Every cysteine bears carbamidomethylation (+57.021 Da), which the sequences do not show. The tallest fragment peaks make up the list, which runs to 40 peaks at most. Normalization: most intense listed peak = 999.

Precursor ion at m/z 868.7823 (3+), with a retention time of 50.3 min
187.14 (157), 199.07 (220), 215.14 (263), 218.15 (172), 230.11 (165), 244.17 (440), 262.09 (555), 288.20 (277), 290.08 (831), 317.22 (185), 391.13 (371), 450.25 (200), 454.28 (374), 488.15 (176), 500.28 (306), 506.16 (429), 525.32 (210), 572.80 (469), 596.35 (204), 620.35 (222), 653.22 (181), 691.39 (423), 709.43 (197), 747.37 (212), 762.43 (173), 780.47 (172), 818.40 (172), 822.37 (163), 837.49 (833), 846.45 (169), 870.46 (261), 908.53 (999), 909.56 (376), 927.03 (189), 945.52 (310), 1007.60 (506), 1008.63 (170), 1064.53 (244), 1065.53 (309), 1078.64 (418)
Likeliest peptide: CETDFVAKGDKFQAVAGALAAHVAK 99%
Precursor error: +3.2 ppm | Intensity explained: 55% | Bonds covered: 16 of 24 | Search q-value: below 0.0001 | Residues the ladder does not order: C1-E2, A7-Q13, A24-K25
Ions assigned: y_2 = 218.15 | a_2 = 262.09 | b_2 = 290.08 | y_3 = 317.22 | b_3 = 391.13 | y_4 = 454.28 | b_4-H2O = 488.15 | b_4 = 506.16 | y_5 = 525.32 | y_6 = 596.35 | b_5 = 653.22 | y_7 = 709.43 | y_8 = 780.47 | y_9 = 837.49 | y_10 = 908.53 | y_19^2 = 927.03 | y_11 = 1007.60 | y_12 = 1078.64

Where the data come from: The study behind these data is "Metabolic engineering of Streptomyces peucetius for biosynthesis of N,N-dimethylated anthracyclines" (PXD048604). Sample origin: Streptomyces peucetius subsp. caesius. The protease used was trypsin. Note that the data were acquired on Q Exactive HF with HCD fragmentation.